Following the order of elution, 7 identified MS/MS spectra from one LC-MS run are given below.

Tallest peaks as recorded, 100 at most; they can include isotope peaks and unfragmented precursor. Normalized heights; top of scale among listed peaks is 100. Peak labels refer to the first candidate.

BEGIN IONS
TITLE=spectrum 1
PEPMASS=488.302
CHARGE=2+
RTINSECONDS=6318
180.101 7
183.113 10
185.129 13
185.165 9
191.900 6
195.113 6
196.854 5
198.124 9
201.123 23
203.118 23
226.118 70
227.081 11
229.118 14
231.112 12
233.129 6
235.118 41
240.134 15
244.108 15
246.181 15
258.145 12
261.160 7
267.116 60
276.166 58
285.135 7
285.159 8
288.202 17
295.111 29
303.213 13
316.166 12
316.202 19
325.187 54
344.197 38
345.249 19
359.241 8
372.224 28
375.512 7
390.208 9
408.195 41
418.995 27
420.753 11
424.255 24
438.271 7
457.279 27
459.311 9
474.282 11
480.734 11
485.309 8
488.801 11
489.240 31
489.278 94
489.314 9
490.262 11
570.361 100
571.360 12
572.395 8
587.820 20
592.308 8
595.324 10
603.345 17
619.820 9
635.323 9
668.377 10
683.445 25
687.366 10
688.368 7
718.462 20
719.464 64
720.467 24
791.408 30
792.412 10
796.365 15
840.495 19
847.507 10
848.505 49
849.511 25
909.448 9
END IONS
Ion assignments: 240.134 -> b(2)-H2O; 258.145 -> b(2); 288.202 -> y(2); 359.241 -> y(3); 424.255 -> y(7)^2; 718.462 -> y(6); 847.507 -> y(7)
Proposed sequence: KEFLVALR (90%)
Modifications: none
Theoretical neutral mass: 974.5913 Da
Precursor neutral mass: 974.589 Da
Likely interfering peptide: M[Oxidation]FLPQVVK [z=2] - 246.181 -> y(2); 295.111 -> b(2); 345.249 -> y(3); 408.195 -> b(3); 570.361 -> y(5); 683.445 -> y(6)

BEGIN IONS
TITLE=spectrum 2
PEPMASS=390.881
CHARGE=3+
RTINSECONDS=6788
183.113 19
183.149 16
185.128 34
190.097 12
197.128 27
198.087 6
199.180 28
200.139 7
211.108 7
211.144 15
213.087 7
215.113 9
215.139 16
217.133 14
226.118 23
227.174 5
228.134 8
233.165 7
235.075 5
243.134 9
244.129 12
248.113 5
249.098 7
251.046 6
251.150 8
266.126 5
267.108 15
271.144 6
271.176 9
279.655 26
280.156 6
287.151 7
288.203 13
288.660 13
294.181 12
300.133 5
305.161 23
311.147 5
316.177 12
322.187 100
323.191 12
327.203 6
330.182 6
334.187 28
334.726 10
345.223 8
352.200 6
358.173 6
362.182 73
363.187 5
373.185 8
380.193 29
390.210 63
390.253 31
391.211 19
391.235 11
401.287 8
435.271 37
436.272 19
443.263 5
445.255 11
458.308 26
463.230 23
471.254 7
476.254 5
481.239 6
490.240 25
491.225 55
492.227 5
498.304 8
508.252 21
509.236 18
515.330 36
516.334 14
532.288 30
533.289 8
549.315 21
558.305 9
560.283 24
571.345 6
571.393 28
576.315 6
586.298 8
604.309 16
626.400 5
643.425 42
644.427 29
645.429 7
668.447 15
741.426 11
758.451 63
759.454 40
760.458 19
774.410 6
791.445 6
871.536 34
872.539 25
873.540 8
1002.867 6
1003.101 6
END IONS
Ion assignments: 215.139 -> a(2); 243.134 -> b(2); 305.161 -> y(2)-NH3; 322.187 -> y(2); 323.191 -> y(2) isotope; 352.200 -> a(3); 362.182 -> b(3)-H2O; 363.187 -> b(3)-H2O isotope; 380.193 -> b(3); 435.271 -> y(3); 436.272 -> y(3) isotope; 481.239 -> a(4); 491.225 -> b(4)-H2O; 492.227 -> b(4)-H2O isotope; 509.236 -> b(4); 532.288 -> y(4)-NH3; 533.289 -> y(4)-NH3 isotope; 549.315 -> y(4); 604.309 -> b(5)-H2O; 774.410 -> y(6)-NH3; 791.445 -> y(6)
Proposed sequence: ELHEINLFR (99%)
Modifications: none
Theoretical neutral mass: 1169.6193 Da
Precursor neutral mass: 1169.621 Da
Likely interfering peptide: IAIIDKNILR [z=3] - 185.128 -> b(2); 288.203 -> y(2); 401.287 -> y(3); 515.330 -> y(4); 643.425 -> y(5); 758.451 -> y(6); 871.536 -> y(7)

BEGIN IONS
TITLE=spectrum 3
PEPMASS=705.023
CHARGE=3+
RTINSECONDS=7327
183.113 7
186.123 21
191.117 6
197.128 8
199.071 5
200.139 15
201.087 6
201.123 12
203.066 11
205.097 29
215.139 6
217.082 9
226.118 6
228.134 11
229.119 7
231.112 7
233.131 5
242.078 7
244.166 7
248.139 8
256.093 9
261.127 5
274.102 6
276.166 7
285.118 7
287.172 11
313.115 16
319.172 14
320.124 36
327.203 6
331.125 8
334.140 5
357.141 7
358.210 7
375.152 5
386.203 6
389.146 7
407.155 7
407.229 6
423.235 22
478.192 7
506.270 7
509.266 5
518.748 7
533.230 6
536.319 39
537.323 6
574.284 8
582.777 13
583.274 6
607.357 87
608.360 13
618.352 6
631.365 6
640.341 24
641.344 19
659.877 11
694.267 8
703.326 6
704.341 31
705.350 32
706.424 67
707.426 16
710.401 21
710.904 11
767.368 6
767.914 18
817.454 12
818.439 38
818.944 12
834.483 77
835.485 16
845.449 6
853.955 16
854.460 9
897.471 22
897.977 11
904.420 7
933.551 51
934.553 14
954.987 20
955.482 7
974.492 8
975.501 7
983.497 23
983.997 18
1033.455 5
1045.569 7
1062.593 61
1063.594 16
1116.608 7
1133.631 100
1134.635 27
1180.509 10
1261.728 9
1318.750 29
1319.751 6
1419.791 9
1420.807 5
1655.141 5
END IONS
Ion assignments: 186.123 -> GK internal; 199.071 -> TD-H2O internal; 200.139 -> KA internal; 201.087 -> AE internal; 201.123 -> EV-CO internal; 203.066 -> DS internal; 205.097 -> b(2); 217.082 -> TD internal; 228.134 -> VQ internal; 229.119 -> EV internal; 256.093 -> DSA-H2O internal; 274.102 -> DSA internal; 276.166 -> y(2); 287.172 -> TGK internal; 320.124 -> b(3); 327.203 -> VQV internal; 331.125 -> GDSA internal; 358.210 -> TGKA internal; 375.152 -> DSAT internal; 386.203 -> GKAE internal; 389.146 -> b(4)-H2O; 407.155 -> b(4); 423.235 -> y(3); 478.192 -> b(5); 536.319 -> y(4); 537.323 -> y(4) isotope; 607.357 -> y(5); 608.360 -> y(5) isotope; 631.365 -> y(11)^2; 659.877 -> y(12)^2; 694.267 -> b(7); 710.401 -> y(13)^2; 710.904 -> y(13)^2 isotope; 767.914 -> y(14)^2; 817.454 -> y(7)-NH3; 818.439 -> y(15)^2; 818.944 -> y(15)^2 isotope; 834.483 -> y(7); 835.485 -> y(7) isotope; 845.449 -> y(16)-NH3^2; 853.955 -> y(16)^2; 854.460 -> y(16)^2 isotope; 897.471 -> y(17)^2; 897.977 -> y(17)^2 isotope; 933.551 -> y(8); 934.553 -> y(8) isotope; 954.987 -> y(18)^2; 955.482 -> y(18)^2 isotope; 974.492 -> y(19)-H2O^2; 983.497 -> y(19)^2; 983.997 -> y(19)^2 isotope; 1033.455 -> b(11)-H2O; 1045.569 -> y(9)-NH3; 1062.593 -> y(9); 1063.594 -> y(9) isotope; 1116.608 -> y(10)-NH3; 1133.631 -> y(10); 1134.635 -> y(10) isotope; 1180.509 -> b(12); 1261.728 -> y(11); 1318.750 -> y(12); 1319.751 -> y(12) isotope; 1419.791 -> y(13)
Proposed sequence: FGDSATDTGKAEVQVALFTR (99%)
Modifications: none
Theoretical neutral mass: 2112.0487 Da
Precursor neutral mass: 2112.047 Da

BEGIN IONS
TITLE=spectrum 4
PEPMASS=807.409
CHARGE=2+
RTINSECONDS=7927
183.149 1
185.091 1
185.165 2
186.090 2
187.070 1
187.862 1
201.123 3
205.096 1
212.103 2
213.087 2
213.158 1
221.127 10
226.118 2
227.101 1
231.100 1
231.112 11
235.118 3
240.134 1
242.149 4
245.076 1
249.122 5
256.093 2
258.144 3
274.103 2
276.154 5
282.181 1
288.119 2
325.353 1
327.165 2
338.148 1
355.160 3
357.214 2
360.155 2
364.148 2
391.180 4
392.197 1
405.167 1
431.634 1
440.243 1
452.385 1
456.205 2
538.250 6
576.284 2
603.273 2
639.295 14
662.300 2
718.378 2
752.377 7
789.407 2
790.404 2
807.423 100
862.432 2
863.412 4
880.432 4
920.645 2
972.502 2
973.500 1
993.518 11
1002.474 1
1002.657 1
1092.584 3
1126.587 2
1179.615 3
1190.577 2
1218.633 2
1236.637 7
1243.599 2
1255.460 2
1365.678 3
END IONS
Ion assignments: 185.165 -> VI-CO internal; 187.070 -> EG internal; 213.158 -> VI internal; 221.127 -> a(2); 231.112 -> b(2)-H2O; 242.149 -> IQ internal; 245.076 -> DE internal; 249.122 -> b(2); 256.093 -> EGS-H2O internal; 258.144 -> y(2)-H2O; 274.103 -> EGS internal; 276.154 -> y(2); 288.119 -> TEG internal; 357.214 -> GSVI internal; 360.155 -> b(3)-H2O; 364.148 -> TFD internal; 391.180 -> y(3); 538.250 -> y(4); 603.273 -> b(6)-H2O; 639.295 -> y(5); 752.377 -> y(6); 862.432 -> b(8); 863.412 -> y(7)-NH3; 880.432 -> y(7); 993.518 -> y(8); 1092.584 -> y(9); 1179.615 -> y(10); 1218.633 -> y(11)-H2O; 1236.637 -> y(11); 1365.678 -> y(12)
Proposed sequence: FTEGSVIQITFDEK (99%)
Modifications: none
Theoretical neutral mass: 1612.7985 Da
Precursor neutral mass: 1612.803 Da

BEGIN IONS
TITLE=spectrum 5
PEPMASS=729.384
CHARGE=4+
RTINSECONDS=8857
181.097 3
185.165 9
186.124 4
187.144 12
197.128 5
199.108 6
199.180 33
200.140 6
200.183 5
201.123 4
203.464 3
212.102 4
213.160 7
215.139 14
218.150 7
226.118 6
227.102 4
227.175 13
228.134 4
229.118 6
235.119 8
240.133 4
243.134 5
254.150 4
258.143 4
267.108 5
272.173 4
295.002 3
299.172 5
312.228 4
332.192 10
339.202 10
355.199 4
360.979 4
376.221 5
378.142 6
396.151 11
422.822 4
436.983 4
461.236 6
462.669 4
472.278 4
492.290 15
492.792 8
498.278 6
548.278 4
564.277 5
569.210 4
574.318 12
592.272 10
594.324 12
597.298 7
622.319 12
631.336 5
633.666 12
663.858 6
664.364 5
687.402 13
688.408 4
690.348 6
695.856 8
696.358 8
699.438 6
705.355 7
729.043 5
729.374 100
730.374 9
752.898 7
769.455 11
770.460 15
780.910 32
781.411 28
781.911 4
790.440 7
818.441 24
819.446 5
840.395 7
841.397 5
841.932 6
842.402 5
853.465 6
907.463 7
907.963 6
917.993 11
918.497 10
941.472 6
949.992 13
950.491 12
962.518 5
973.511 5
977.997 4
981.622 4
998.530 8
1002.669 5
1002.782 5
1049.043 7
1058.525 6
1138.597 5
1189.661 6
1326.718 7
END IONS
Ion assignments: 199.180 -> a(2); 200.140 -> y(2)-H2O; 200.183 -> a(2) isotope; 201.123 -> y(2)-NH3; 218.150 -> y(2); 227.175 -> b(2); 332.192 -> y(3); 378.142 -> EEH-H2O internal; 396.151 -> EEH internal; 461.236 -> y(4); 574.318 -> y(5); 594.324 -> a(5); 622.319 -> b(5); 633.666 -> y(17)^3; 663.858 -> y(11)^2; 664.364 -> y(11)^2 isotope; 687.402 -> y(6); 688.408 -> y(6) isotope; 790.440 -> a(7); 818.441 -> b(7); 819.446 -> b(7) isotope; 917.993 -> y(17)-CH4SO^2; 918.497 -> y(17)-CH4SO^2 isotope; 941.472 -> y(17)-NH3^2; 949.992 -> y(17)^2; 950.491 -> y(17)^2 isotope; 998.530 -> b(9)-H2O; 1049.043 -> y(19)^2; 1138.597 -> y(21)-NH3^2; 1189.661 -> y(10); 1326.718 -> y(11)
Proposed sequence: LIEEHPVPTPSAM[Oxidation]VAHFQNILLENAK (90%)
Modifications: oxidation on M13
Theoretical neutral mass: 2913.5059 Da
Precursor neutral mass: 2913.507 Da

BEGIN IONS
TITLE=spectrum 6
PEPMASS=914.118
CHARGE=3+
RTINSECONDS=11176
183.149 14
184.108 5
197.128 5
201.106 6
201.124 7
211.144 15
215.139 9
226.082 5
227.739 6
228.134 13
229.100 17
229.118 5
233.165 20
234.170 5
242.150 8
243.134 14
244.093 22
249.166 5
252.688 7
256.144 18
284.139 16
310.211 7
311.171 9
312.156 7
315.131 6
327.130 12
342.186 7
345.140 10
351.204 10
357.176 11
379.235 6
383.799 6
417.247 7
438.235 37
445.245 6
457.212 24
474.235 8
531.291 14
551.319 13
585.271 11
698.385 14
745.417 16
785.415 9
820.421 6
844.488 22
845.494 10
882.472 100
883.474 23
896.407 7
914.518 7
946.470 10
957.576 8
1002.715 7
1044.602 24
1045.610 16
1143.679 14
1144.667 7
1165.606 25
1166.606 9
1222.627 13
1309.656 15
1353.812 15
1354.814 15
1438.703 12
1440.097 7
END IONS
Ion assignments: 233.165 -> a(2); 234.170 -> a(2) isotope; 327.130 -> NET-H2O internal; 342.186 -> PML internal; 345.140 -> NET internal; 351.204 -> y(3); 357.176 -> LNE internal; 438.235 -> y(4); 445.245 -> PSFI internal; 457.212 -> PMLD internal; 551.319 -> y(5); 585.271 -> PMLDQ internal; 698.385 -> y(6); 785.415 -> y(7); 882.472 -> y(8); 883.474 -> y(8) isotope; 946.470 -> b(8); 1165.606 -> y(10); 1166.606 -> y(10) isotope; 1222.627 -> y(11); 1309.656 -> y(12); 1438.703 -> y(13)
Proposed sequence: FLNETPMLDQLESGPWPSFISGFK (90%)
Modifications: none
Theoretical neutral mass: 2739.3254 Da
Precursor neutral mass: 2739.332 Da

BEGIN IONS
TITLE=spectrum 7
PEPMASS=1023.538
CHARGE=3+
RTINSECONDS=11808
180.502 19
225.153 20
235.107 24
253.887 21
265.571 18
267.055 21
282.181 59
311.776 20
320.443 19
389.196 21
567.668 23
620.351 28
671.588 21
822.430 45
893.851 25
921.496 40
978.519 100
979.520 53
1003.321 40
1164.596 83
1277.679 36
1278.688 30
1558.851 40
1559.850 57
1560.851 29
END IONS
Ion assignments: 235.107 -> b(2); 282.181 -> AIP internal; 620.351 -> y(5); 822.430 -> y(7); 921.496 -> y(8); 978.519 -> y(9); 979.520 -> y(9) isotope; 1164.596 -> y(10); 1277.679 -> y(11); 1278.688 -> y(11) isotope; 1558.851 -> y(14); 1559.850 -> y(14) isotope; 1560.851 -> y(14) 2nd isotope
Proposed sequence: SFWDWSIFLGSAIPALLWGVAMANFIR (90%)
Modifications: none
Theoretical neutral mass: 3067.5782 Da
Precursor neutral mass: 3067.592 Da

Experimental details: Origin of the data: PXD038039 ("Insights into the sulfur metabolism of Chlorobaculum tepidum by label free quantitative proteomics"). In terms of species, the sample is from Chlorobaculum tepidum TLS. Lysis in S-TRAP buffer, TCEP/IAA, S-TRAP digestion, C18 desalting; nanoLC (C18, 45 min gradient for globules, 180 min for cells) on Orbitrap Fusion Lumos, DDA, HCD. Sample details: material: whole cell lysate; time: 20 hours post incubation. Proteins were digested with trypsin. Tandem mass spectra were obtained by HCD.